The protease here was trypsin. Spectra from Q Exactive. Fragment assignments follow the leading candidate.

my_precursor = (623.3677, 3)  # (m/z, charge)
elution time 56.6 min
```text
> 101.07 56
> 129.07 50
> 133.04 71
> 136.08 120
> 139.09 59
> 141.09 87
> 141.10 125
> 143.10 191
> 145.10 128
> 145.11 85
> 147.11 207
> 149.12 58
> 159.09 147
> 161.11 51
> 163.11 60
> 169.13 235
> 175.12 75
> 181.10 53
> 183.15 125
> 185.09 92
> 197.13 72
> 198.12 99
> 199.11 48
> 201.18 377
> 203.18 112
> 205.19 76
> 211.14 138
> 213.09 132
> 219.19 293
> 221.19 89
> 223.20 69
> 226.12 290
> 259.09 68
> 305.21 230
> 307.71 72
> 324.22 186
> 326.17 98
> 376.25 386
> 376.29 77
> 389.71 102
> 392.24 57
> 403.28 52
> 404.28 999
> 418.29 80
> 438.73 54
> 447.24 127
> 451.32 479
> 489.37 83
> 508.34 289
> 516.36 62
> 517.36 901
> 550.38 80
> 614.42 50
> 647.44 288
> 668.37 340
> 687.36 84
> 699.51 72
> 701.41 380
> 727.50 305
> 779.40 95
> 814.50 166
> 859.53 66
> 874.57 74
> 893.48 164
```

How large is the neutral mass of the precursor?
Applying (m/z − 1.00728) × 3 yields 1867.081 Da.

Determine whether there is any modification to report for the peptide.
Affirmative: an iTRAQ 8-plex tag on the N-terminus, carbamidomethylation on C9 and an iTRAQ 8-plex tag on K11.

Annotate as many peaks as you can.
- y1, 451.32
- y2, 508.34
- y3, 668.37
- y5, 893.48
- y5 2+, 447.24
- b1, 404.28
- b2, 517.36
- b3, 614.42
- b4, 727.50
- b5, 874.57
- y3-NH3 2+, 326.17
- y4-NH3, 779.40
- y5-NH3 2+, 438.73
- a1, 376.29
- a2, 489.37
- a4, 699.51
- Q immonium, 101.07
- C(cam) immonium, 133.04
- intact tag, 305.21

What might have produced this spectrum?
{"(itraq8)-VIPLFTPQC(cam)GK(itraq8)": "99%"}

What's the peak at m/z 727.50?
You are looking at b4 at m/z 727.50, which corresponds to the first 4 residues (VIPL), charge 1+.

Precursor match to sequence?
Using the theoretical m/z of 623.3690, one obtains an error of -2.0 ppm.